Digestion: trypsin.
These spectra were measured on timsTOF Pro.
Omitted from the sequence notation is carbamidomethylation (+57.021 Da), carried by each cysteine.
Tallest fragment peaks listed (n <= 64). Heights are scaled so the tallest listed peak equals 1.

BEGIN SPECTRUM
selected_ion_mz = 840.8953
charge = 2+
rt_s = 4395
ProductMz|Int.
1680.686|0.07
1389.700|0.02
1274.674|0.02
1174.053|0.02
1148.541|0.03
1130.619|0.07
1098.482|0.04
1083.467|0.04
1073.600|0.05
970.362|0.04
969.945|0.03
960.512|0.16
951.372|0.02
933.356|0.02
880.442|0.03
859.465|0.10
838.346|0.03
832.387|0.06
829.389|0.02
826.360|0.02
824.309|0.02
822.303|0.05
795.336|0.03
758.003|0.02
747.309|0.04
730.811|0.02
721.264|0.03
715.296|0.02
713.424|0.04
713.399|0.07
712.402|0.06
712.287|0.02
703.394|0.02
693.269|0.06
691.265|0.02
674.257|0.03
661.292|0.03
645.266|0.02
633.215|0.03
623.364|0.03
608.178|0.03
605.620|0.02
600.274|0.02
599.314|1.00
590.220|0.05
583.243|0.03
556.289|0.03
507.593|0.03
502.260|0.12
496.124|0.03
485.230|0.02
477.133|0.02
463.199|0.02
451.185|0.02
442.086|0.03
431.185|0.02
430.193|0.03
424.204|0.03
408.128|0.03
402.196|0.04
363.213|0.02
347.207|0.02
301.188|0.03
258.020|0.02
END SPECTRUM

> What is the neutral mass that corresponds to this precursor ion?
Mass (neutral) 1679.776 Da, computed as (m/z − 1.00728) × 2.

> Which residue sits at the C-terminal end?
Arginine, symbol R.

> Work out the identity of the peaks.
502.260: y_4, 599.314: y_5, 712.402: y_6, 859.465: y_7, 960.512: y_8, 1073.600: y_9, 1130.619: y_10, 1274.674: y_12, 1389.700: y_13, 608.178: b_6, 721.264: b_7, 822.303: b_8, 485.230: y_4-NH3, 951.372: b_9-H2O, 693.269: a_7

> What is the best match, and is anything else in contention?
MCDGSGITFLPPETR
Confidence: secure
Other possibilities: none found

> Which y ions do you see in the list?
y4, y5, y6, y7, y8, y9, y10, y12 and y13.

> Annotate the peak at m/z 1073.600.
That's y_9 at m/z 1073.600, in other words the last 9 residues (ITFLPPETR), charge 1+.